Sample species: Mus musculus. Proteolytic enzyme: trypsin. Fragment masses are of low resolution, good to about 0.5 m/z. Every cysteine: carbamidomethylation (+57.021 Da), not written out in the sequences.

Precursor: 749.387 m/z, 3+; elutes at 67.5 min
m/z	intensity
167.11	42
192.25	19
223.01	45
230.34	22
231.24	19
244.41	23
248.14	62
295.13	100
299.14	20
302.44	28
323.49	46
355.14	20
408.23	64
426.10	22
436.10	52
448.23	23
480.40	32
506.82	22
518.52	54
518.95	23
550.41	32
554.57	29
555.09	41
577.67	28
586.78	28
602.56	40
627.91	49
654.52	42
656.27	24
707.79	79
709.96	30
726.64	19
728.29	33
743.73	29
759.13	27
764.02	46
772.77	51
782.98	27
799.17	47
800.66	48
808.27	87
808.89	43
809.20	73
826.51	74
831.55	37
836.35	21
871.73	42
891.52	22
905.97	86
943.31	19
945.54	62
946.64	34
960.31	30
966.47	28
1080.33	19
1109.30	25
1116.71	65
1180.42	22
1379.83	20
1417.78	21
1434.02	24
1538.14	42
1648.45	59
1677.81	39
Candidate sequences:
- AGGHIAAPRNPEENEAIASITK (confidence 99%)
Modifications: none; Molecular formula: C95H156N30O33; Calculated monoisotopic mass: 2245.1451 Da; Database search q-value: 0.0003; Taxon: Mus musculus; Observed mass: 2245.139 Da
Annotated peaks: 248.14 y2; 448.23 y4; 905.97 y17(2+); 436.10 b5; 831.55 b9; 945.54 b10; 586.78 b12(2+); 707.79 b14(2+); 772.77 b15(2+); 808.27 b16(2+); 943.31 b19(2+); 577.67 b12-H2O(2+) or b12-NH3(2+); 743.73 prec-H2O(3+)